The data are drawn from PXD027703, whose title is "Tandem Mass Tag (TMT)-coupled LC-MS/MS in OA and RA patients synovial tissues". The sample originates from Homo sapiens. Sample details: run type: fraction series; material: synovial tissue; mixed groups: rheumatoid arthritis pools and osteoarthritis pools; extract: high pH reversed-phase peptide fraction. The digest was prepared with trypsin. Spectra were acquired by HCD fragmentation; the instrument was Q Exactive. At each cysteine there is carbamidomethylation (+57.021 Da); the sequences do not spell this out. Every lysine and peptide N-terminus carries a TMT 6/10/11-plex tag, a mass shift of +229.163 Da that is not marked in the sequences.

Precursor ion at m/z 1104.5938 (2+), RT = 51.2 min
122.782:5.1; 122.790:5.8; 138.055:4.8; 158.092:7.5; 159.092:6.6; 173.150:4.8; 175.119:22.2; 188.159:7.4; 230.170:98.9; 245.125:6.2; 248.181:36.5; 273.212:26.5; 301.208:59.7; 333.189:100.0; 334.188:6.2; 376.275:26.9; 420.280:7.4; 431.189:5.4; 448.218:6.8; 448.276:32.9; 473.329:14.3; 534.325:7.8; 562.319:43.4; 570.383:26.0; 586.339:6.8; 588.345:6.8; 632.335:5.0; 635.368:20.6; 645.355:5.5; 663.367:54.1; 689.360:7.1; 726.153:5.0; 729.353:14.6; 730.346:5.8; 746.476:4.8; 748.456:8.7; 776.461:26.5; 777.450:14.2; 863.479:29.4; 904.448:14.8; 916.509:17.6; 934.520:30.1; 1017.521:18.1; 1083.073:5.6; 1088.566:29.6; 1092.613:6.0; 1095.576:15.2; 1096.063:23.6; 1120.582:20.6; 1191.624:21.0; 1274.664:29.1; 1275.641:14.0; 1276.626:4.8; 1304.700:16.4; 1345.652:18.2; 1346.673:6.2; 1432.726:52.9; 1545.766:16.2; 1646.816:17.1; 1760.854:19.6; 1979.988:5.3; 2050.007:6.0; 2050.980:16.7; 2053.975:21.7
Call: AFNTISAWALQSGALDASR
Reliability: 0.90
Other contenders: none in contention
Mods: only the fixed ones; Elemental formula: C95[13C]4H155N26[15N]O30; Error: +8.7 ppm; Intensity explained: 71%; Backbone bonds with an ion: 15 of 18; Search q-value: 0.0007; Measured neutral mass: 2207.173 Da; Order not shown by the fragments: Q11-S12, A14-L15, A17-S18
Identified fragments: 175.119 y1; 333.189 y3; 448.218 y4; 632.335 y6; 689.360 y7; 904.448 y9; 1017.521 y10; 1088.566 y11; 1274.664 y12; 1432.726 y14; 301.208 b1; 448.276 b2; 562.319 b3; 663.367 b4; 776.461 b5; 863.479 b6; 934.520 b7; 1120.582 b8; 1191.624 b9; 1304.700 b10; 158.092 y1-NH3; 245.125 y2-NH3; 431.189 y4-NH3; 645.355 b4-H2O; 916.509 b7-H2O; 273.212 a1; 420.280 a2; 534.325 a3; 635.368 a4; 748.456 a5; 1095.576 precursor-H2O²⁺; 1096.063 precursor-NH3²⁺; 159.092 immonium W; 230.170 cleaved tag